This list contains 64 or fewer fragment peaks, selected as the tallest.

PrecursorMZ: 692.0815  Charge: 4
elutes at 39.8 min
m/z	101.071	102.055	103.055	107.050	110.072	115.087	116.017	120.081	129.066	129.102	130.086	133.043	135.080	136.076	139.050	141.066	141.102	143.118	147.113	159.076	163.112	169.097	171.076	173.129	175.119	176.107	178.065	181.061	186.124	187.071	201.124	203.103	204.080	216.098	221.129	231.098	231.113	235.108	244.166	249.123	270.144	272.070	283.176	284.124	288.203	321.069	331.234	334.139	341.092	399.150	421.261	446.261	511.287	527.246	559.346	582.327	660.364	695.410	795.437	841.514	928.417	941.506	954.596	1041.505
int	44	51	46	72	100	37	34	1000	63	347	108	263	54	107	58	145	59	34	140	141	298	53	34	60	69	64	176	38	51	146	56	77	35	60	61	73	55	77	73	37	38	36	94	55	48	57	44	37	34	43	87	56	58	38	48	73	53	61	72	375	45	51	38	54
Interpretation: ADFTEC(+57.02)C(+57.02)PADDKAGC(+57.02)LIPK(+57.02)LDALK
Confidence in the match: 0.40
Interpreted peaks:
imm E: 102.055
imm F: 120.081
y1-18: 129.102
y1-17: 130.086
imm C(cam): 133.043
y1: 147.113
a2: 159.076
b2: 187.071
int PAD: 284.124
y3: 331.234
b3: 334.139
int PADD: 399.150
y7^2+: 421.261
y4: 446.261
int PK(+57.02)LD: 511.287
int PADDK: 527.246
y5: 559.346
int PK(+57.02)LDA: 582.327
int PK(+57.02)LDAL: 695.410
y7: 841.514
y17^2+: 941.506
y8: 954.596

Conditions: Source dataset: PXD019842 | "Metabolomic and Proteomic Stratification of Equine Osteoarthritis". organism=Equus caballus. Enzyme used for proteolysis: trypsin. The instrument used was Q Exactive.